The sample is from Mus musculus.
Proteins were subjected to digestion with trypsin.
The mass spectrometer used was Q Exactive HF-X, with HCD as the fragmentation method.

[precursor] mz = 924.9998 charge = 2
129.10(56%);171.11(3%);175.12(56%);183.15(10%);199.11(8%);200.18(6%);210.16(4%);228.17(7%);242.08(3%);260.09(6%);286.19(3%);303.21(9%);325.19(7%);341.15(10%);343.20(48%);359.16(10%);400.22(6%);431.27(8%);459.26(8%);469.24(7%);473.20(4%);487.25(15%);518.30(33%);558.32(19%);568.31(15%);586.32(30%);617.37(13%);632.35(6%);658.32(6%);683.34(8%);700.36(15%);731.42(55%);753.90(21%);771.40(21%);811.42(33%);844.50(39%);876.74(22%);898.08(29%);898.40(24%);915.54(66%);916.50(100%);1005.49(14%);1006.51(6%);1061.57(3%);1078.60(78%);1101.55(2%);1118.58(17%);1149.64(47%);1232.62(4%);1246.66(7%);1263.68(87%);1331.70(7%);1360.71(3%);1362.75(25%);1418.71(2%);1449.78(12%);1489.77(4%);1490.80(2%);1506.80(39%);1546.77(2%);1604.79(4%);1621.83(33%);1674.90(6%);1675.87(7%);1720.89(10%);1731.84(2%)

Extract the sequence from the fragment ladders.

Precursor m/z 924.9998 at 2+ works out to 1847.985 Da neutral mass.

We read the y series from the C-terminus, starting from water plus a proton (19.018):
y1 175.12: +156.10 = R
y2 303.21: +128.09 = K
y3 431.27: +128.06 = Q
y4 518.30: +87.03 = S
y5 617.37: +99.07 = V
y6 731.42: +114.05 = N
y7 844.50: +113.08 = L/I
y8 915.54: +71.04 = A
y9 1078.60: +163.06 = Y
y10 1149.64: +71.04 = A
y11 1263.68: +114.04 = N
y12 1362.75: +99.07 = V
y13 1449.78: +87.03 = S
y14 1506.80: +57.02 = G
y15 1621.83: +115.03 = D
y16 1720.89: +99.06 = V
MH+ - last y ion: 128.10 = K

Reading from the N-terminal end, the b series starts at a proton (1.007):
b2 228.17: +227.16 = possibly K + V
b3 343.20: +115.03 = D
b4 400.22: +57.02 = G
b5 487.25: +87.03 = S
b6 586.32: +99.07 = V
b7 700.36: +114.04 = N
b8 771.40: +71.04 = A
b10 1005.49: +234.09 = possibly A + Y, or F + S
b11 1118.58: +113.09 = L/I
b12 1232.62: +114.04 = N
b13 1331.70: +99.08 = V

The peptide matched here is KVDGSVNAYAINVSQKR; its mass is calculated as 1847.985 Da. These steps cannot tell L from I.

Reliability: secure, 99%
Marked peaks: 175.12 = y1, 303.21 = y2, 431.27 = y3, 518.30 = y4, 617.37 = y5, 731.42 = y6, 844.50 = y7, 915.54 = y8, 1078.60 = y9, 1149.64 = y10, 1263.68 = y11, 632.35 = y11^2, 1362.75 = y12, 1449.78 = y13, 1506.80 = y14, 753.90 = y14^2, 1621.83 = y15, 811.42 = y15^2, 1720.89 = y16, 228.17 = b2, 343.20 = b3, 400.22 = b4, 487.25 = b5, 586.32 = b6, 700.36 = b7, 771.40 = b8, 1005.49 = b10, 1118.58 = b11, 1232.62 = b12, 1331.70 = b13, 286.19 = y2-NH3, 1061.57 = y9-NH3, 1246.66 = y11-NH3, 1489.77 = y14-NH3, 1604.79 = y15-NH3, 210.16 = b2-H2O, 325.19 = b3-H2O, 469.24 = b5-H2O, 568.31 = b6-H2O, 683.34 = b7-NH3, 1101.55 = b11-NH3, 200.18 = a2, 459.26 = a5, 558.32 = a6, 242.08 = int. DGS-H2O, 260.09 = int. DGS, 359.16 = int. VDGS